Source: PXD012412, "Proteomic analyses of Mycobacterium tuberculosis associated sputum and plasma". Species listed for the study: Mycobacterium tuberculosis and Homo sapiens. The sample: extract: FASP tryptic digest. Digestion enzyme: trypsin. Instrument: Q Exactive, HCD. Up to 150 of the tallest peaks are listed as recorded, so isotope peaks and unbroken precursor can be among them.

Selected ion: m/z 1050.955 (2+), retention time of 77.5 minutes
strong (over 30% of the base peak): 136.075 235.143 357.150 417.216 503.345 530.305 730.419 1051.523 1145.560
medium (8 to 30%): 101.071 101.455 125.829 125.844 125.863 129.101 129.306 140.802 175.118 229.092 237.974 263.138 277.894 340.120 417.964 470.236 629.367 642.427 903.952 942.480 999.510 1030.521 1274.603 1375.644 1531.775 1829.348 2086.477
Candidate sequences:
1. VYCDMNTEN[+0.9840]GGWTVIQNR, probability 98%
Chemical formula: C88H133N25O31S2; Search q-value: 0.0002; Protein: Fibrinogen beta chain (FGB, P02675); Residues: 268-285; Measured neutral mass: 2099.895 Da; Stretches of unproven order: V1-Y2, C3-N6, G10-W12, Q16-N17
Matched peaks:
ion	m/z
immonium Q	101.071
immonium Y	136.075
y1	175.118
a2	235.143
b2	263.138
y3	417.216
y4	530.305
y5	629.367
y6	730.419
y9	1030.521
y10	1145.560
y11	1274.603
y12	1375.644